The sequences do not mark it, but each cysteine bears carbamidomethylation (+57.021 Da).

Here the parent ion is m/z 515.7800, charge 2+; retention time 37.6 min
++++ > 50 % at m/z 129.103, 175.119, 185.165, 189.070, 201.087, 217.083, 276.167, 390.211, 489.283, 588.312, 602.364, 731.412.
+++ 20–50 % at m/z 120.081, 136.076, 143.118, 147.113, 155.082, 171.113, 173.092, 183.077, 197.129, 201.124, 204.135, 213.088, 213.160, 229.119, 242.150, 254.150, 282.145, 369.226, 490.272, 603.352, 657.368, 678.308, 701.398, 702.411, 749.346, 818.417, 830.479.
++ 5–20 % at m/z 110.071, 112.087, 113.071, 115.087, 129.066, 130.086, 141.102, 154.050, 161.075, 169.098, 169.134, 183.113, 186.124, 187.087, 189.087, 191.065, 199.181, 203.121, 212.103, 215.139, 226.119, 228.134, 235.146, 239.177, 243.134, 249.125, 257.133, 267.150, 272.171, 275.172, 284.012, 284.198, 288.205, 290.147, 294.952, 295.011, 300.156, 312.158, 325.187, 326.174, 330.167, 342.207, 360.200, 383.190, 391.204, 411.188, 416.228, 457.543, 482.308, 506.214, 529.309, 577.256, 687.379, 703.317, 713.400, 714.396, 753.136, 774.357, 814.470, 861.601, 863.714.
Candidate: EAVQ[Deamidated]LVNTR
Probability: 99%
PTMs: deamidation on Q4
Elemental formula: C43H75N13O16
Matched intensity: 32%
Taxon: Homo sapiens
Observed mass: 1029.545 Da
Order not shown by the fragments: E1-A2
Fragment assignments: 602.364 [y5], 489.283 [y4], 731.412 [y6], 276.167 [y2], 175.119 [y1], 201.087 [b2], 390.211 [y3], 282.145 [b3-H2O], 183.077 [b2-H2O], 173.092 [a2], 830.479 [y7], 300.156 [b3], 713.400 [y6-H2O], 411.188 [b4-H2O], 112.087 [immonium R-NH3]

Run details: The sample was sourced from Homo sapiens. Digestion: trypsin. Method used for fragmentation: HCD.